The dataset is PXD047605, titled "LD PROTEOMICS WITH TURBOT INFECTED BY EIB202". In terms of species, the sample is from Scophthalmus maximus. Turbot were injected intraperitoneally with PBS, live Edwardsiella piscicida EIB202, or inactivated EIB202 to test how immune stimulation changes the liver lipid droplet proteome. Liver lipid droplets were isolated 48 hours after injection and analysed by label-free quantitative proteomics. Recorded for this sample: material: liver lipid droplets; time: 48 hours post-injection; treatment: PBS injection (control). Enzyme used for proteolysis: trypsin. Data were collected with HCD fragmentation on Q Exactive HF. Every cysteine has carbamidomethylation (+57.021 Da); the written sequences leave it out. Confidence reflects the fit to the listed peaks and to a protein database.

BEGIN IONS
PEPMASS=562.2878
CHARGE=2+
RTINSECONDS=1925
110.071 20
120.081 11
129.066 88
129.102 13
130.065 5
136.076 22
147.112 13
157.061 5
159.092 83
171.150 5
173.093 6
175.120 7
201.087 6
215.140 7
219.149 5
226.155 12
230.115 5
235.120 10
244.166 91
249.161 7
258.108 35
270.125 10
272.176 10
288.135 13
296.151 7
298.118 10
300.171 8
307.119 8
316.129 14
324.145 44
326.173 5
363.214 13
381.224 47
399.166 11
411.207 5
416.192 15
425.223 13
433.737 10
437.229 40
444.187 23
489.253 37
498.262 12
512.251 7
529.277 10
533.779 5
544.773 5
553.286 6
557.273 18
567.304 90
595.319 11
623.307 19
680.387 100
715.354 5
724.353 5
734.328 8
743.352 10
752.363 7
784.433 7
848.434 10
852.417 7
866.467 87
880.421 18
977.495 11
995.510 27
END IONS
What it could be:
  GAEWLWHPK | 99%
Error: -0.0 ppm; Share of listed intensity explained: 85%
Assignments: Imm-H (110.07); b2 (129.07); y1-H2O (129.10); y1 (147.11); Imm-W (159.09); AE-CO internal (173.09); AE internal (201.09); y2-H2O (226.16); a3 (230.12); HP internal (235.12); y2 (244.17); b3 (258.11); WL-CO internal (272.18); EW-CO internal (288.14); WH-CO internal (296.15); EW-H2O internal (298.12); WL internal (300.17); EW internal (316.13); WH internal (324.15); y3-H2O (363.21); y3 (381.22); a4 (416.19); y6-NH3²⁺ (425.22); y6²⁺ (433.74); LWH internal (437.23); b4 (444.19); y7-H2O²⁺ (489.25); y7²⁺ (498.26); a5 (529.28); y8²⁺ (533.78); precursor-H2O²⁺ (553.29); b5 (557.27); y4 (567.30); WLWH internal (623.31); y5 (680.39); a6 (715.35); b6 (743.35); y6 (866.47); y7-H2O (977.50); y7 (995.51)